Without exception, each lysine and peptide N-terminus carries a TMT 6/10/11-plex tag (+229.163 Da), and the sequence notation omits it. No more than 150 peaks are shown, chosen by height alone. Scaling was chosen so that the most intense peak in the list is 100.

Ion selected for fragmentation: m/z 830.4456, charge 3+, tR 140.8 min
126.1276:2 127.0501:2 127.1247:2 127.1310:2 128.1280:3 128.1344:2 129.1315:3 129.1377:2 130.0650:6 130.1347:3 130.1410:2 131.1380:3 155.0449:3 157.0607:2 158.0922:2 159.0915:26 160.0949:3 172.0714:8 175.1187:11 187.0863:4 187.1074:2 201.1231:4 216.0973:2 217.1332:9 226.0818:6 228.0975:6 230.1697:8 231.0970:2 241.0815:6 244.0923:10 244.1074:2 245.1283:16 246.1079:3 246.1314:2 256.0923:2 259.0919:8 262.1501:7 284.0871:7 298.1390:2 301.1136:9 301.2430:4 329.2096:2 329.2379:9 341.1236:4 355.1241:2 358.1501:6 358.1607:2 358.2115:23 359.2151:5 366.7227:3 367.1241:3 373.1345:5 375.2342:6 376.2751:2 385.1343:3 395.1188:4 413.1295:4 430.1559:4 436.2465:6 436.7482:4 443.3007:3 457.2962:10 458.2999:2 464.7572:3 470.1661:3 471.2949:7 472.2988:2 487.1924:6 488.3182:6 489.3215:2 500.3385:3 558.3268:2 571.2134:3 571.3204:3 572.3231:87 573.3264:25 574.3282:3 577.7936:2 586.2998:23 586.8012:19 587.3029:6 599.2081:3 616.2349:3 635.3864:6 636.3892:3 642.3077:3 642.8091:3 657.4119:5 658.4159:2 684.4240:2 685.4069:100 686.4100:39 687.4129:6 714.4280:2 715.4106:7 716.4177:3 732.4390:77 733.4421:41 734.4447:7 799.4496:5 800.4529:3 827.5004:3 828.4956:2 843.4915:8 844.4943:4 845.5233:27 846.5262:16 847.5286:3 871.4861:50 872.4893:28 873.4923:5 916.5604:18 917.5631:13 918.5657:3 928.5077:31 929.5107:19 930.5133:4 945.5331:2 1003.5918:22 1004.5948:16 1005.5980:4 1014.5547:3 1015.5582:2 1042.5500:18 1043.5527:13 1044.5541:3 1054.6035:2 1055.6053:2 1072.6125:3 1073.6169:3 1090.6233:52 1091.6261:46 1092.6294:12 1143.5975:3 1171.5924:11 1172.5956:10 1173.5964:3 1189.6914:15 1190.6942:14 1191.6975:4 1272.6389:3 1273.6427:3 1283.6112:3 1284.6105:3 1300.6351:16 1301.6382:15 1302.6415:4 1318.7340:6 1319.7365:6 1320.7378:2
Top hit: VQDIWGNEEVSSALPFLLSR
ID confidence: very strong
Mass error: -0.6 ppm
Share of listed intensity explained: 88%
Backbone bonds with an ion: 19 of 19
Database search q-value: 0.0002
Identified fragments:
b4 685.4069
b3 572.3231
y6 732.4390
y10 1090.6233
b5 871.4861
y10 M+1 1091.6261
y6 M+1 733.4421
b4 M+1 686.4100
b6 928.5077
b5 M+1 872.4893
y7 845.5233
immonium W 159.0915
b3 M+1 573.3264
y3-NH3 358.2115
y9 1003.5918
b6 M+1 929.5107
y8 916.5604
b7 1042.5500
internal-PF 245.1283
y7 M+1 846.5262
y9 M+1 1004.5948
b9 1300.6351
b9 M+1 1301.6382
y11 1189.6914
y11 M+1 1190.6942
b7 M+1 1043.5527
y8 M+1 917.5631
y10 M+2 1092.6294
y1 175.1187
b8 1171.5924
b8 M+1 1172.5956
b2 457.2962
internal-QD 244.0923
internal-GNE 301.1136
b1 329.2379
internal-PF-CO 217.1332
internal-EE 259.0919
intact tag 230.1697
a5 843.4915
internal-GN 172.0714
y4-NH3 471.2949
y6 M+2 734.4447
y6-NH3 715.4106
y2 262.1501
b4 M+2 687.4129
internal-SSA-H2O 228.0975
y3 375.2342
internal-EE-H2O 241.0815
y5 635.3864
internal-WGN 358.1501
y4 488.3182
internal-WGNE 487.1924
y12 M+1 1319.7365
y12 1318.7340
y3-NH3 M+1 359.2151
b5 M+2 873.4923
a4 657.4119
internal-NEE 373.1345
a5 M+1 844.4943
y11 M+2 1191.6975
internal-LS 201.1231
a1 301.2430
y9 M+2 1005.5980
b6 M+2 930.5133
b9 M+2 1302.6415
internal-GNEE 430.1559
y7 M+2 847.5286
internal-SSA 246.1079
y6-NH3 M+1 716.4177
b9-NH3 1283.6112
a8 1143.5975
y10-H2O 1072.6125
y6++ 366.7227
a7 1014.5547
y5 M+1 636.3892
b9-NH3 M+1 1284.6105
a9 1272.6389
y8 M+2 918.5657
b7 M+2 1044.5541
y10-H2O M+1 1073.6169
immonium W M+1 160.0949
b3 M+2 574.3282
tag reporter 128.1280
tag reporter 130.1347
b8 M+2 1173.5964
tag reporter 129.1315
tag reporter 131.1380
a9 M+1 1273.6427
internal-PF M+1 246.1314
y1-NH3 158.0922
y4-NH3 M+1 472.2988
y4 M+1 489.3215
tag reporter 129.1377
y12 M+2 1320.7378
tag reporter 127.1310
y6-H2O 714.4280
internal-WG 244.1074
internal-QD-CO 216.0973
internal-NEE-H2O 355.1241
tag reporter 130.1410
internal-PFLLS 558.3268
tag reporter 128.1344
tag reporter 127.1247
internal-EEV 358.1607
a7 M+1 1015.5582
a4 M+1 658.4159
internal-VS 187.1074
tag reporter 126.1276
internal-EE-CO 231.0970
b2 M+1 458.2999

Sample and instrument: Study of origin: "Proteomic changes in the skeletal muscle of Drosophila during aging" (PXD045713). Sampled organism(s): Drosophila melanogaster. Sample conditions: run type: fraction series; strain: w1118; material: thorax (skeletal muscle), male; mixed conditions: age 1 week and 8 weeks; fraction: 1. The protease here was trypsin. The peptide ions were fragmented by HCD; the mass spectrometer was Orbitrap Fusion.